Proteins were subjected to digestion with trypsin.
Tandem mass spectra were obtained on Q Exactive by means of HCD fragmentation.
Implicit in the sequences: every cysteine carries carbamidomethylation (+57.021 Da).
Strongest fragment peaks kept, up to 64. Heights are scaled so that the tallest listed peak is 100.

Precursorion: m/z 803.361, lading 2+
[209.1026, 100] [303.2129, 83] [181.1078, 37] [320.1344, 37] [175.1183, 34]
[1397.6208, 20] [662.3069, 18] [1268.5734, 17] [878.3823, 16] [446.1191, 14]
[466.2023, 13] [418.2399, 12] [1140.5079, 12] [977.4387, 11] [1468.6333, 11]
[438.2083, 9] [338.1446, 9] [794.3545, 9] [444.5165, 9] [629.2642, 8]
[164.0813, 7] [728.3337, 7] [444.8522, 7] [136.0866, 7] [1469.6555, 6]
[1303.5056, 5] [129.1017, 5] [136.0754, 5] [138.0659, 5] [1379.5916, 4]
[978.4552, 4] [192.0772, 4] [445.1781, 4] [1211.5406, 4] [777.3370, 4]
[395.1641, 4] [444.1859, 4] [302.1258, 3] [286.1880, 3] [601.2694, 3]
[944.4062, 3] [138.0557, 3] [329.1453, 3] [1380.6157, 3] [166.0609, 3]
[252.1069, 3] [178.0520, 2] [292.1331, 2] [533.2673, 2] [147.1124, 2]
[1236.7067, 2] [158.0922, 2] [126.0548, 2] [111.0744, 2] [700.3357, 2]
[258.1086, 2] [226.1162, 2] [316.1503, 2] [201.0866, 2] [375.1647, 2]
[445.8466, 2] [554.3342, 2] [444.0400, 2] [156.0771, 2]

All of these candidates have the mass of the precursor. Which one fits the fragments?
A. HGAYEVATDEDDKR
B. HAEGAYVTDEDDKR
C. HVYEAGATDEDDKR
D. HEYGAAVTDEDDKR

The peptide is HAEGAYVTDEDDKR (B). How many b and y ions match? 11 for A, 21 for B, 11 for C and 13 for D.

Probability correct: 99%
Assignments: immonium Y 136.08, y1-17 158.09, y1 175.12, a2 181.11, internal-AE 201.09, b2 209.10, internal-AEG 258.11, y2-17 286.19, y2 303.21, internal-VTD 316.15, b3-18 320.13, internal-AEGA 329.15, b3 338.14, b4 395.16, y3 418.24, a5 438.21, b5 466.20, y4 533.27, a6 601.27, b6 629.26, y5 662.31, a7 700.34, b7 728.33, y6 777.34, precursor-18^2 794.35, y7 878.38, b9 944.41, y8 977.44, y9 1140.51, y10 1211.54, y11 1268.57, b12 1303.51, y12-18 1379.59, y12 1397.62, y13 1468.63